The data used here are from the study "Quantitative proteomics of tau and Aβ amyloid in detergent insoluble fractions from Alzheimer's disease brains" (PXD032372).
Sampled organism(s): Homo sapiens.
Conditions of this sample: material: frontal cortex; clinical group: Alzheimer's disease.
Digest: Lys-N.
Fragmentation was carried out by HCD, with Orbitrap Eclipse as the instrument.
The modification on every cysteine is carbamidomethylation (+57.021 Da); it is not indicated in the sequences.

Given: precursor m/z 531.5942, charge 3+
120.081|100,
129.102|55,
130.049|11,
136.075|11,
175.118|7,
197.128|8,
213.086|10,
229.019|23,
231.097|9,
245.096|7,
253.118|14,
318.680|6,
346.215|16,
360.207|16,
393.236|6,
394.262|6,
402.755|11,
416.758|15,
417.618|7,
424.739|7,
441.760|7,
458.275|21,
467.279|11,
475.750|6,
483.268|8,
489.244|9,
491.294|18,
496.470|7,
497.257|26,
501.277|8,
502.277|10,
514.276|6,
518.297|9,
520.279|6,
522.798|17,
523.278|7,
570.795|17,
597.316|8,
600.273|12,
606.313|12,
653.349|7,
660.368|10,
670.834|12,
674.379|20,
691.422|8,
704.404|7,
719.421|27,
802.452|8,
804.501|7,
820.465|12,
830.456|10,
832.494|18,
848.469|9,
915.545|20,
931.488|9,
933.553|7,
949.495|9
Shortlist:
1) KKHPDSSVNFAEFS [0.90]
Modifications: none
Formula: C71H105N19O23
Calculated monoisotopic mass: 1591.7631 Da
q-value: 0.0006
From protein: High mobility group protein B2 (HMGB2, P26583)
Protein positions: 29-42
Protein's organism: Homo sapiens
Order not shown by the fragments: P4-N9, F13-S14
Ions assigned: immonium F (120.081); b2(2+) (129.102); y2 (253.118); b3 (394.262); b9(2+) (497.257); b10(2+) (570.795); b11-H2O(2+) (597.316); y5 (600.273); b11(2+) (606.313); b12(2+) (670.834)